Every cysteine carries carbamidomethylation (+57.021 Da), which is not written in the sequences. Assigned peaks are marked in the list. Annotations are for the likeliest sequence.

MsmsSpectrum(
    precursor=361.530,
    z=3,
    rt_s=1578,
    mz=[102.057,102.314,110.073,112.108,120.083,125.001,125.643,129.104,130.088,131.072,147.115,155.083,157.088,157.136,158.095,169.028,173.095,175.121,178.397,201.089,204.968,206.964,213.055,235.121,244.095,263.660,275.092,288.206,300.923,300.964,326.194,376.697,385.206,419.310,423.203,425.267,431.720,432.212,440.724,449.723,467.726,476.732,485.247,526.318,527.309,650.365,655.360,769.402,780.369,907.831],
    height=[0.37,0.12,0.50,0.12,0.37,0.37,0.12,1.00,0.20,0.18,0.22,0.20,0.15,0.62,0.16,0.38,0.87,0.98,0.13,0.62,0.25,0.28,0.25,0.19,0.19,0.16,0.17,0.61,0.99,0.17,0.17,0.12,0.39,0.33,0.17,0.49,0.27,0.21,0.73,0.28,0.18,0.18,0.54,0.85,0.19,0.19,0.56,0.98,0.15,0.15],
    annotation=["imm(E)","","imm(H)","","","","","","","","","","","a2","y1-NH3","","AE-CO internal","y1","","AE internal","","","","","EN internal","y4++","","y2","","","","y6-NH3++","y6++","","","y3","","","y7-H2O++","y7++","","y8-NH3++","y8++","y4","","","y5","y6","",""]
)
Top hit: IAENETHLR (very strong)
Modifications: none
Molecular formula: C45H75N15O16
Share of listed intensity explained: 56%
Backbone bonds with an ion: 8 of 8
Measured neutral mass: 1081.568 Da
Residues the ladder does not order: none

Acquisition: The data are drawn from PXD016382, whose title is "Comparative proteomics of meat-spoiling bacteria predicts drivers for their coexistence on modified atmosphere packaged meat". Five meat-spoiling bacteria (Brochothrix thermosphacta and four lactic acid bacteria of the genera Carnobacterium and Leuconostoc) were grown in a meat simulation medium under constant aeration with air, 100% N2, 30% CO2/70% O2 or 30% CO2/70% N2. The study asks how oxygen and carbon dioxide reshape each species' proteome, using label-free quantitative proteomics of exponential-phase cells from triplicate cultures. The sample: material: bacterial cells; medium: meat simulation medium; time: exponential growth phase. Digestion enzyme: trypsin. The instrument was Q Exactive HF-X, and the fragmentation method was HCD.